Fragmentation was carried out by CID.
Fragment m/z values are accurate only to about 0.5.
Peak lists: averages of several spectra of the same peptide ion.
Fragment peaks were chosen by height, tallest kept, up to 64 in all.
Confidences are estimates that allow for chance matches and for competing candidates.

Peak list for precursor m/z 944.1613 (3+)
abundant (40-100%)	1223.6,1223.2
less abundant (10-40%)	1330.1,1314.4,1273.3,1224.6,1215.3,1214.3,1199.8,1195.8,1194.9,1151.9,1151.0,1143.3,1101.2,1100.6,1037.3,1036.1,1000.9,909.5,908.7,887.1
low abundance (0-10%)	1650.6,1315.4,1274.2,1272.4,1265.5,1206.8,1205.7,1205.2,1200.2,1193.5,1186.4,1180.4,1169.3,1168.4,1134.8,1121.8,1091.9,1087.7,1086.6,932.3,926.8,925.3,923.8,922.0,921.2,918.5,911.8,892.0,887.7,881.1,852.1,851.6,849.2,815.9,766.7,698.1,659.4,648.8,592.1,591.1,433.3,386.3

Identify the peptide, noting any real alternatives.
ATNVGSTEAALNGLHVDGTLHLLLGGDGK (99%)

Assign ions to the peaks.
| m/z | ion |
|---|---|
| 386.3 | b4 |
| 433.3 | y5 |
| 659.4 | y7 |
| 698.1 | y14²⁺ |
| 766.7 | y15²⁺ |
| 815.9 | y25³⁺ |
| 851.6 | y17²⁺ |
| 887.1 | y27³⁺ |
| 908.7 | y18²⁺ |
| 1000.9 | y20²⁺ |
| 1036.1 | y21²⁺ |
| 1086.6 | b22²⁺ |
| 1100.6 | y22²⁺ |
| 1143.3 | b23²⁺ |
| 1151.0 | y23²⁺ |
| 1194.9 | y24²⁺ |
| 1199.8 | b24²⁺ |
| 1214.3 | y25-H2O²⁺ |
| 1223.6 | y25²⁺ |
| 1314.4 | b27²⁺ |
| 1330.1 | y27²⁺ |

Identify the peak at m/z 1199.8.
The peak at m/z 1199.8 is b24²⁺: the first 24 residues (ATNVGSTEAALNGLHVDGTLHLLL), charge 2+.

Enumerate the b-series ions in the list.
b4, b22, b23, b24 and b27.

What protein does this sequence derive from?
UDP-N-acetylmuramoylalanine--D-glutamate ligase (murD, P14900), residues 321 to 349.